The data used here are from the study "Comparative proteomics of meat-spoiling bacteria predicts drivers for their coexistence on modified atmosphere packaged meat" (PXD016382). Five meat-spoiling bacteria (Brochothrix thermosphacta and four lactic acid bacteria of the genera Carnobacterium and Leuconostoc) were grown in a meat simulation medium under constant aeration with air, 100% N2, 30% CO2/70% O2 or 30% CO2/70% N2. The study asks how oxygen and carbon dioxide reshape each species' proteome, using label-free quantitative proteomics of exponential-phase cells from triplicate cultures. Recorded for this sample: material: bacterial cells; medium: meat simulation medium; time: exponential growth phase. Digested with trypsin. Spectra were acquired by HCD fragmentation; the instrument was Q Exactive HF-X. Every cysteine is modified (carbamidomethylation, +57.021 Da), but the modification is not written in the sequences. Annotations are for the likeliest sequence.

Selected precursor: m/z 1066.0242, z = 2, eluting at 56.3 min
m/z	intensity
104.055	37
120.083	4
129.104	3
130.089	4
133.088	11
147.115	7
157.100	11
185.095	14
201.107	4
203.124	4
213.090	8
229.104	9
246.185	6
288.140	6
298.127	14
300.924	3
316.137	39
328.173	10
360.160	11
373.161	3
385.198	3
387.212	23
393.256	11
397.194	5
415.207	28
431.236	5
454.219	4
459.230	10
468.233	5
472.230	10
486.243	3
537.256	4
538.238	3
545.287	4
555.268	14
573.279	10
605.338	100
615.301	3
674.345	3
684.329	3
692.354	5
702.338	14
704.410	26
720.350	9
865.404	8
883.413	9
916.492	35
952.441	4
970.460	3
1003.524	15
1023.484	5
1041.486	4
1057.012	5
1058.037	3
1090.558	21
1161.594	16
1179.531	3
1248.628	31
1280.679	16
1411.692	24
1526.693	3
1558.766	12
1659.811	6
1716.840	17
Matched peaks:
147.115  y1 +K
246.185  y2 +V
393.256  y3 +F
605.338  y5 +PD
704.410  y6 +V
916.492  y8 +PD
1003.524  y9 +S
1090.558  y10 +S
1161.594  y11 +A
1248.628  y12 +S
1411.692  y13 +Y
1558.766  y14 +F
1659.811  y15 +T
1716.840  y16 +G
185.095  b2 +SP
316.137  b3 +M
415.207  b4 +V
472.230  b5 +G
573.279  b6 +T
720.350  b7 +F
883.413  b8 +Y
1041.486  b10 +SA
1526.693  b15
129.104  y1-18
130.089  y1-17
298.127  b3-18
397.194  b4-18
454.219  b5-18
555.268  b6-18
702.338  b7-18
865.404  b8-18
952.441  b9-18
1023.484  b10-18
157.100  a2
288.140  a3
387.212  a4
545.287  a6
692.354  a7
1057.012  prec-18^2
201.107  int. PM-28
213.090  int. PD
229.104  int. PM
328.173  int. PMV
360.160  int. PDF
385.198  int. PMVG
459.230  int. VPDF
486.243  int. PMVGT
104.055  imm M
120.083  imm F
Rank 1: SPMVGTFYSASSPDVPDFVK
Confidence: 0.99
Modified residues: none | Calculated mass: 2129.9980 Da | Protein match: Biotin carboxyl carrier protein of acetyl-CoA carboxylase (accB, A0A1D2L755) | Location: 81-100